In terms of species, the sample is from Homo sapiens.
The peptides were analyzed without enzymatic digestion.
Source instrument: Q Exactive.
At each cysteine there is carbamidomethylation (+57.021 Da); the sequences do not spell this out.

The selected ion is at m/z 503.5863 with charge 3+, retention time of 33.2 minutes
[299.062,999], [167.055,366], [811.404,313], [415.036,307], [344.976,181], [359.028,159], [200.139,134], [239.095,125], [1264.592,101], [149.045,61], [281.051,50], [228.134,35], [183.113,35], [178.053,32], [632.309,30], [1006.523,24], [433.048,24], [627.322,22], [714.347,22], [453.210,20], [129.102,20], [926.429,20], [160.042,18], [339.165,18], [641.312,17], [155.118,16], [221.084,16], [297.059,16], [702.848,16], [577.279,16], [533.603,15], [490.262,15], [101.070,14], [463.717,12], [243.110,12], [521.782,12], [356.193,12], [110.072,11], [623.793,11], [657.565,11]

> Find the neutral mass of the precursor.
Subtract 1.00728 from the m/z and multiply the result by 3: 1507.737 Da.

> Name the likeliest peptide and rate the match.
NLQNLDPSHRISD
Assignment confidence: near certain
Competing matches: nothing close

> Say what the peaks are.
811.40 is y7 | 200.14 is a2 | 1264.59 is y11-17 | 228.13 is b2 | 632.31 is y11-18^2+ | 627.32 is y5 | 714.35 is y6 | 453.21 is b4-17 | 926.43 is y8 | 339.17 is b3-17 | 641.31 is y11^2+ | 577.28 is y10^2+ | 490.26 is y4 | 101.07 is immonium Q | 463.72 is y8^2+ | 356.19 is b3 | 110.07 is immonium H